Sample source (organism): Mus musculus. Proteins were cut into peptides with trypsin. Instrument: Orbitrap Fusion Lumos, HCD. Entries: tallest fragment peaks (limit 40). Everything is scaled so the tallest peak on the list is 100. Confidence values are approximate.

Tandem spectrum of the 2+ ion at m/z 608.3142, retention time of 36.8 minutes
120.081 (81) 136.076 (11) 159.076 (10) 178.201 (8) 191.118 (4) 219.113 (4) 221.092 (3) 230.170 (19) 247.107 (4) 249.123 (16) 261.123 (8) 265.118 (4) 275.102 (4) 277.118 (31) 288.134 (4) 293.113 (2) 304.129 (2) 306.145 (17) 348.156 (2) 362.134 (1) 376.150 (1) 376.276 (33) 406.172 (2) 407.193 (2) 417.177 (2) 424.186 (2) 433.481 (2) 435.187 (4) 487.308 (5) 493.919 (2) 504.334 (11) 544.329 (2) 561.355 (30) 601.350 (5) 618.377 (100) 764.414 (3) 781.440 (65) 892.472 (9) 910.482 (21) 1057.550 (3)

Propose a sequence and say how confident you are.
SAFEYGGQK(tmt)
Estimated confidence: very strong

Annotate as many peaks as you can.
y1: 376.28
y2: 504.33
y3: 561.36
y4: 618.38
y5: 781.44
y6: 910.48
y7: 1057.55
b2: 159.08
b3: 306.15
b4: 435.19
y2-NH3: 487.31
y3-NH3: 544.33
y4-NH3: 601.35
y5-NH3: 764.41
y6-H2O: 892.47
b3-H2O: 288.13
b4-H2O: 417.18
a4: 407.19
internal AF-CO: 191.12
internal AF: 219.11
internal YG: 221.09
internal FE-CO: 249.12
internal EY-CO: 265.12
internal EY-H2O: 275.10
internal FE: 277.12
internal EY: 293.11
internal AFE: 348.16
internal YGGQ: 406.17
Imm-F: 120.08
Imm-Y: 136.08
cleaved tag: 230.17

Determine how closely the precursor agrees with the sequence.
The m/z should be 608.3140 in theory, so the error is +0.3 ppm.